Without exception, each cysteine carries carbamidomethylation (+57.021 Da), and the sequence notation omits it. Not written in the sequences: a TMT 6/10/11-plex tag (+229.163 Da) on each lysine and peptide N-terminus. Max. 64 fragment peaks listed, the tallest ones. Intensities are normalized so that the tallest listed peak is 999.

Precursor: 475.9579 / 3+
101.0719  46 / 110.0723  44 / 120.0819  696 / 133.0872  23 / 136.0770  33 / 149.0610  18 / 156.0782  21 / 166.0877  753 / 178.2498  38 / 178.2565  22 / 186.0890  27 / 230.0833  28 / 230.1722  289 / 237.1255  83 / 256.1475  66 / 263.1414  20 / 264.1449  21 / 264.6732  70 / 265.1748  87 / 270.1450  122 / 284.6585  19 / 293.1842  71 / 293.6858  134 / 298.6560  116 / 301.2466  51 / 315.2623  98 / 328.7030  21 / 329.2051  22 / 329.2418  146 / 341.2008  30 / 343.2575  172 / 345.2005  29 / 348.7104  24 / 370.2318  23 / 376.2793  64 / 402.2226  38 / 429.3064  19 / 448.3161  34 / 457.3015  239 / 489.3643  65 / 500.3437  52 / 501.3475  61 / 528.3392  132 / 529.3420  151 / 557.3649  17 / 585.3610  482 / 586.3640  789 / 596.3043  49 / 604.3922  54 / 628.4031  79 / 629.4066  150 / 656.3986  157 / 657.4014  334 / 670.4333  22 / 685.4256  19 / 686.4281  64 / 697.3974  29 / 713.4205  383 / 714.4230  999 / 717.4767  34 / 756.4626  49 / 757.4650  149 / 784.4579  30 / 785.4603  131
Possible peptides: {"N(deam)GHGLLDLK": 0.90}
Mods: deamidation on N1
Error: +8.8 ppm
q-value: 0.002
Protein's organism: Desulfitobacterium hafniense
Order not fixed by the main ion series: none
Marked peaks: whole tag = 230.1722, b3^2+ = 270.1450, b4^2+ = 298.6560, y2 = 489.3643, y1 = 376.2793, y3 = 604.3922, b4 = 596.3043, H immonium = 110.0723, b2 = 402.2226, y4 = 717.4767, b1 = 345.2005

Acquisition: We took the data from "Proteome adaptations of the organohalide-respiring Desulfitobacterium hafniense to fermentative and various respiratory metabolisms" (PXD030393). Sample origin: Desulfitobacterium hafniense DCB-2. The sample: strain: DCB-2; material: cells; extract: OFF-Gel peptide fraction; fraction: 04. The peptides result from digestion with trypsin. The fragmentation method was HCD, and the measurements were made on Orbitrap Fusion Lumos.